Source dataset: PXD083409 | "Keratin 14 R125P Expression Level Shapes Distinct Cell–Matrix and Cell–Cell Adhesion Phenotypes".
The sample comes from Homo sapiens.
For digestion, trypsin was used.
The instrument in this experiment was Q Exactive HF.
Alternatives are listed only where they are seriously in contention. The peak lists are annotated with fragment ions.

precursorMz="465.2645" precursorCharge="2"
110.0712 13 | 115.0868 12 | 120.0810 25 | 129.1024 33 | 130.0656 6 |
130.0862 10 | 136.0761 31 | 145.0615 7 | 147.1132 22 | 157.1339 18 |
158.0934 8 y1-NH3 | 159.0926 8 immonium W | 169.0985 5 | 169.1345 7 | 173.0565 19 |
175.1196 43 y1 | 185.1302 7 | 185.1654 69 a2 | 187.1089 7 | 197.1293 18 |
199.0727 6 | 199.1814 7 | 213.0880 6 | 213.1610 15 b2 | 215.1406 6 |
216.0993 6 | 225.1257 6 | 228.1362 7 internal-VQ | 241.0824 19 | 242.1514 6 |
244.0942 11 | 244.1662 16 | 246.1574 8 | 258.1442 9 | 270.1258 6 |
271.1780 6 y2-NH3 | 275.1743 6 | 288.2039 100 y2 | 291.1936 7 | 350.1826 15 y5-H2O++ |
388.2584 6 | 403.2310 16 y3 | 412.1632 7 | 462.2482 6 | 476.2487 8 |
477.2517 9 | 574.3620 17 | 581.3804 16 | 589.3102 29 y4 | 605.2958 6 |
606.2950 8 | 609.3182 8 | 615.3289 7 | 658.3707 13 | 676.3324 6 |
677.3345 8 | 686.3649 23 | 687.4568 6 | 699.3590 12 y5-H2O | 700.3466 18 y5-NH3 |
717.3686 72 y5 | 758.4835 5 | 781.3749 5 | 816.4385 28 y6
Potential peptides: {"IVQWDIR": "99%"}
Theoretical neutral mass: 928.5131 Da | Precursor error: +1.5 ppm | Bond coverage: 6 of 6 | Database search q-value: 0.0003 | Source protein: Pre-mRNA-processing factor 17 (CDC40, O60508) | Location: 400-406 | Taxon: Homo sapiens | Neutral mass: 928.514 Da | Order not shown by the fragments: none